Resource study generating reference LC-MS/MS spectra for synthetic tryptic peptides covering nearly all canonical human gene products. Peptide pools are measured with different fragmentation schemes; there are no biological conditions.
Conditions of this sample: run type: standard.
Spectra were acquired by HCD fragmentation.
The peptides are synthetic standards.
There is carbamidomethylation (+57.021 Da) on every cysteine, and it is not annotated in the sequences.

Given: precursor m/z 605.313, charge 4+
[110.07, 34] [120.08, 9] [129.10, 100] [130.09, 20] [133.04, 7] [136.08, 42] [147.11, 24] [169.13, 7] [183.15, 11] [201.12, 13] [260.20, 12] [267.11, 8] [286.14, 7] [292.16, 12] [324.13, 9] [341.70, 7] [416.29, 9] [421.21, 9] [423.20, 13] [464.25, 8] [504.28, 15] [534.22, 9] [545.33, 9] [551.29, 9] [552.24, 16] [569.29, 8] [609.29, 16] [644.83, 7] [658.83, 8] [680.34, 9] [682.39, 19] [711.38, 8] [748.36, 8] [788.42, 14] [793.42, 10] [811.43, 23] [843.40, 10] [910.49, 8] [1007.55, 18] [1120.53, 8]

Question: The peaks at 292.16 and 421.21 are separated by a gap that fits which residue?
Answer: The difference is 129.05, which corresponds to glutamate (E), residue mass 129.04.

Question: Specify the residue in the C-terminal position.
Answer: It is lysine (K).

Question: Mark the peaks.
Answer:
m/z 129.10: y1-H2O
m/z 136.08: imm(Y)
m/z 110.07: imm(H)
m/z 147.11: y1
m/z 811.43: y7
m/z 130.09: y1-NH3
m/z 682.39: y6
m/z 1007.55: y9
m/z 504.28: y9(2+)
m/z 788.42: y15(2+)
m/z 201.12: internal-LS
m/z 423.20: internal-VGEH
m/z 292.16: b2
m/z 260.20: y2
m/z 843.40: b7
m/z 793.42: y7-H2O
m/z 324.13: internal-GEH
m/z 421.21: b3
m/z 545.33: y5
m/z 416.29: y4
m/z 267.11: internal-EH
m/z 910.49: y8
m/z 569.29: internal-PPLSSS
m/z 286.14: internal-EVG
m/z 341.70: y6(2+)

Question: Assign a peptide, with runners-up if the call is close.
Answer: YKEVGEHPPLSSSPVEHEGVLK
Estimated confidence: high

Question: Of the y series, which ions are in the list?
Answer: y1, y2, y4, y5, y6, y7, y8, y9 and y15.

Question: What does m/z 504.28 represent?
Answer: It is y9(2+) at m/z 504.28: the last 9 residues (PVEHEGVLK), charge 2+.

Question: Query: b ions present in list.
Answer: b2, b3 and b7.